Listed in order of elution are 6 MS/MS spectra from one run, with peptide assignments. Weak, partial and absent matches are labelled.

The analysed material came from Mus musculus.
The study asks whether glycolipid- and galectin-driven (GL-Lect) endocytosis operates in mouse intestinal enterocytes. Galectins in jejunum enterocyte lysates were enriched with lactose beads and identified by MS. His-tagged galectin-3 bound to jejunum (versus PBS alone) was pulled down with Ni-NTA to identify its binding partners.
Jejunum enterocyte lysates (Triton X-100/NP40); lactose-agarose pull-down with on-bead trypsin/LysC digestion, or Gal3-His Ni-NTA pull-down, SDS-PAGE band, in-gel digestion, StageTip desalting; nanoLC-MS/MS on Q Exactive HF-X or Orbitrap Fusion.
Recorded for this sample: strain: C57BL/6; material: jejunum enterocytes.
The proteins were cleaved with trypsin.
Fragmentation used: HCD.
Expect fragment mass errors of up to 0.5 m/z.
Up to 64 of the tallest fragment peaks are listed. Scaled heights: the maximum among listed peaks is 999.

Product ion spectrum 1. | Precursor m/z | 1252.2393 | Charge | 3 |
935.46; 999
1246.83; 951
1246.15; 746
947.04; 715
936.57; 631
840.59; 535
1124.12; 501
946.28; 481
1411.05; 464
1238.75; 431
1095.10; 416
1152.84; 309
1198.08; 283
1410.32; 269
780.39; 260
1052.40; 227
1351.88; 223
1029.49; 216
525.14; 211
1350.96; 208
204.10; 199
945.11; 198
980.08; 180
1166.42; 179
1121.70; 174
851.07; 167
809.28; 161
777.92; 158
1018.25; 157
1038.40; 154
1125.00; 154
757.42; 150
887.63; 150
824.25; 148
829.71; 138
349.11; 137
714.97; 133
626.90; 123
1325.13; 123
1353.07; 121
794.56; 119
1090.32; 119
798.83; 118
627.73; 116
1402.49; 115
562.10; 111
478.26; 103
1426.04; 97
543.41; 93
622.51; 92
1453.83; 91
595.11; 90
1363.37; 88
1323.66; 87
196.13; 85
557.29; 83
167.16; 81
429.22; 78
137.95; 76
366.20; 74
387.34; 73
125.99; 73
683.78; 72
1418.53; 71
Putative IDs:
- HGGYQPSDEHKTDLNPDNLQGGDDLDPNYVLSSR isolated at M+1	70%
What each peak is:
  167.16 a2
  349.11 y3
  387.34 a4
  525.14 b5-H2O
  543.41 b5 or y5-H2O
  824.25 b8-H2O
  840.59 b15^2
  935.46 y8
  936.57 y8 M+1
  946.28 b17^2
  1038.40 y19^2
  1090.32 b10-H2O
  1095.10 y20^2
  1124.12 b20^2
  1152.84 b21^2
  1238.75 b23^2
  1246.15 precursor-H2O^3
  1323.66 y24^2
  1410.32 b26^2

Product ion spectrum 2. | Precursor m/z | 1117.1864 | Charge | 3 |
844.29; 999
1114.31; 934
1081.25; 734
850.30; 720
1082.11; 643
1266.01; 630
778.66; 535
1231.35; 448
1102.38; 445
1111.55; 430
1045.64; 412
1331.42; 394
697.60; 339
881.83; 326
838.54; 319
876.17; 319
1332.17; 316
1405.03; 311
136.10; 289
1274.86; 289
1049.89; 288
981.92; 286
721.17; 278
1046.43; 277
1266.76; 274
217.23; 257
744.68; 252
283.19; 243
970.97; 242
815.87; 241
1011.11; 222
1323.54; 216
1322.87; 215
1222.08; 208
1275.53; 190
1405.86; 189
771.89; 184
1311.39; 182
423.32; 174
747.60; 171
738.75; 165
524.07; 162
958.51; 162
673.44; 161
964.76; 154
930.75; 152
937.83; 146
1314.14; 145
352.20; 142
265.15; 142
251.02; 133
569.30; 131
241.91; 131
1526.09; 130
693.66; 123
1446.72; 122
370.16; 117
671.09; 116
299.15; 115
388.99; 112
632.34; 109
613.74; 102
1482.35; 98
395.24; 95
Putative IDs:
- RAMANCQAAQGQYVHTGSSGAAATQSLFTASYT	90%
What each peak is:
  136.10 immonium Y
  283.19 y2
  370.16 y3
  524.07 y5-H2O
  697.60 b21^3 or b13^2
  721.17 b22^3
  744.68 b23^3
  778.66 b24^3
  850.30 b26^3
  937.83 b18^2
  981.92 b19^2
  1045.64 b21^2
  1081.25 b22^2
  1102.38 b11
  1222.08 b25-H2O^2
  1231.35 b25^2
  1274.86 b26^2
  1331.42 y13 or b27^2
  1405.03 b28^2

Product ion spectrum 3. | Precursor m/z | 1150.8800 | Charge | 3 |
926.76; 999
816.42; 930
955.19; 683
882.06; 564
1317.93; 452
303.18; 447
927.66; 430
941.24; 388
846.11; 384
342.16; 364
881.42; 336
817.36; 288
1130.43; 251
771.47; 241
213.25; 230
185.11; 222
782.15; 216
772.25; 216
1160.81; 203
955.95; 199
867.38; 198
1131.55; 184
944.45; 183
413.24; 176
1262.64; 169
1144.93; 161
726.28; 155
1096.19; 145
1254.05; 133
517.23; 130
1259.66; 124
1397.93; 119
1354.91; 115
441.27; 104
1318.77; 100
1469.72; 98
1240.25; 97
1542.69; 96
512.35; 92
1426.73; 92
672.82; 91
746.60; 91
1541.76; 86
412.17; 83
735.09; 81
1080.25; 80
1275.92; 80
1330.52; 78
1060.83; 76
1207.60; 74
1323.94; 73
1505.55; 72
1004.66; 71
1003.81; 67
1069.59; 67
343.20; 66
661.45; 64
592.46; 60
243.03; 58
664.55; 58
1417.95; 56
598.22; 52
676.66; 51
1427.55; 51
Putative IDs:
- VLEVASGSGQHAAHFAQAFPNAEWQPSDVDQR isolated at M+1	85%
What each peak is:
  185.11 a2
  213.25 b2
  303.18 y2
  342.16 b3
  413.24 a4
  441.27 b4
  512.35 b5
  517.23 y4
  672.82 b14^2
  746.60 b15^2
  771.47 y13^2
  782.15 b16^2
  816.42 y7
  817.36 y7 M+1
  846.11 b17^2
  881.42 b18^2
  944.45 y8
  955.19 b19^2
  1060.83 b21^2
  1096.19 b22^2
  1130.43 y9
  1131.55 y9 M+1
  1144.93 precursor-H2O^3
  1160.81 b23^2
  1207.60 b13
  1254.05 b24^2
  1259.66 y10
  1317.93 b25^2
  1330.52 y11
  1397.93 y25^2
  1469.72 y27^2
  1505.55 y28^2
  1541.76 y13
  1542.69 y13 M+1

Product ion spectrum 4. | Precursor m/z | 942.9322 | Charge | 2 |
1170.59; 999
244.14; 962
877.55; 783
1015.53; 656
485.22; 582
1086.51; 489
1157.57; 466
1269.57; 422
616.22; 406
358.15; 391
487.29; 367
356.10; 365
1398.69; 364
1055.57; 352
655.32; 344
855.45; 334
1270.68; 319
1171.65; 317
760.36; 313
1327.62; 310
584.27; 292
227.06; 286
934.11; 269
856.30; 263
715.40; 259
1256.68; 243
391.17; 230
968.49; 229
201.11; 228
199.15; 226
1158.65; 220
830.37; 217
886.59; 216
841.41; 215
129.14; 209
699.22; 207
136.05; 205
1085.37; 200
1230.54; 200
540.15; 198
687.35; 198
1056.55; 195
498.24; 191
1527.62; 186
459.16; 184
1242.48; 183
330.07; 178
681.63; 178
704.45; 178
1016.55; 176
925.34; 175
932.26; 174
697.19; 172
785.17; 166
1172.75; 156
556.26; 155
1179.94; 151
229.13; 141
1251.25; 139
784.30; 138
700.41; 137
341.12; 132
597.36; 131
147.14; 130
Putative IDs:
- MPEEEVDSLAEYTFPK	99%
What each peak is:
  129.14 y1-H2O
  136.05 immonium Y
  147.14 y1
  201.11 a2
  227.06 y2-NH3
  229.13 b2
  244.14 y2
  330.07 a3
  341.12 b3-NH3
  358.15 b3
  391.17 y3
  459.16 a4
  485.22 y8^2
  487.29 b4
  616.22 b5
  655.32 y5
  687.35 a6
  715.40 b6
  784.30 y6
  830.37 b7
  855.45 y7
  877.55 y15^2
  934.11 precursor-H2O^2
  968.49 y8
  1055.57 y9
  1056.55 y9 M+1
  1170.59 y10
  1171.65 y10 M+1
  1230.54 b11
  1269.57 y11
  1270.68 y11 M+1
  1398.69 y12
  1527.62 y13

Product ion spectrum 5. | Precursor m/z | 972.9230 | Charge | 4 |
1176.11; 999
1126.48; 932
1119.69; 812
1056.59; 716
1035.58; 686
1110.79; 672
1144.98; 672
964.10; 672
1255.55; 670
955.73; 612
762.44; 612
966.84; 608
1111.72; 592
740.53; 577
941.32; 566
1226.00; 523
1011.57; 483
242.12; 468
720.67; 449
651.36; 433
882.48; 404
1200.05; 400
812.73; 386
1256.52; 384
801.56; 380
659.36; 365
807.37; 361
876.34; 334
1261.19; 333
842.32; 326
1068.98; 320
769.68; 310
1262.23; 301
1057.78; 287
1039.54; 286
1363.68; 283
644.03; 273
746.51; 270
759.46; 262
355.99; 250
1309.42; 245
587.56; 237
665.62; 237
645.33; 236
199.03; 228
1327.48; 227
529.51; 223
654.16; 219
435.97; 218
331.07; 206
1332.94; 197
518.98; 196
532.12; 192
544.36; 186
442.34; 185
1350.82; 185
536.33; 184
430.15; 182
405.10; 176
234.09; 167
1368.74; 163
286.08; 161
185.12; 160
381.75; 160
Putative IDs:
- RGRS[+79.9663]PQPPAEEDEDDFDDTLVAIDTYNCDLHFK	75%
What each peak is:
  430.15 b8-H3PO4^2 or b7^2
  536.33 b5-H3PO4
  544.36 y4
  659.36 y5
  720.67 y12^2
  762.44 y6 or b6
  876.34 y7
  1011.57 b17^2
  1039.54 y8
  1068.98 b18^2
  1119.69 b19^2
  1176.11 b20^2
  1226.00 b21^2 or y31^3
  1255.55 y10
  1256.52 y10 M+1
  1261.19 b22^2
  1350.82 y11-H2O
  1368.74 y11

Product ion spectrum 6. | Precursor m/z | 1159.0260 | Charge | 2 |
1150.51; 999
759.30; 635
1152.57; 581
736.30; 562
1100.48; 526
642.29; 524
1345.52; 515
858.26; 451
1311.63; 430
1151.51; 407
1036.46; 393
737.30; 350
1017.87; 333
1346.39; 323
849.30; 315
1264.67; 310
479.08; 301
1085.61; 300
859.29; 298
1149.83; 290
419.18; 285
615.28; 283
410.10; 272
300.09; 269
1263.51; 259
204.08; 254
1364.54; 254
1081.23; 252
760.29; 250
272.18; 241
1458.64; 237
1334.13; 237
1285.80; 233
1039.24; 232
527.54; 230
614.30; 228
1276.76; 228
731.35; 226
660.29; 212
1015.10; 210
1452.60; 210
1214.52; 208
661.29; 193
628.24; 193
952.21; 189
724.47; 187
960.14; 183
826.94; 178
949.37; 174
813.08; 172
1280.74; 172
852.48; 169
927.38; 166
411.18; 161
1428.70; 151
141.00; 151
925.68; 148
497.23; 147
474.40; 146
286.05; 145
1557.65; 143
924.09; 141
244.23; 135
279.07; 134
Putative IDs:
- LWSSEDFSTINSNVGAGCWSR isolated at M+1	90%
What each peak is:
  272.18 a2
  300.09 b2
  736.30 y7
  737.30 y7 M+1
  949.37 y9
  1036.46 y10
  1149.83 precursor-H2O^2
  1150.51 y11
  1151.51 y11 M+1
  1263.51 y12 or b11-NH3
  1364.54 y13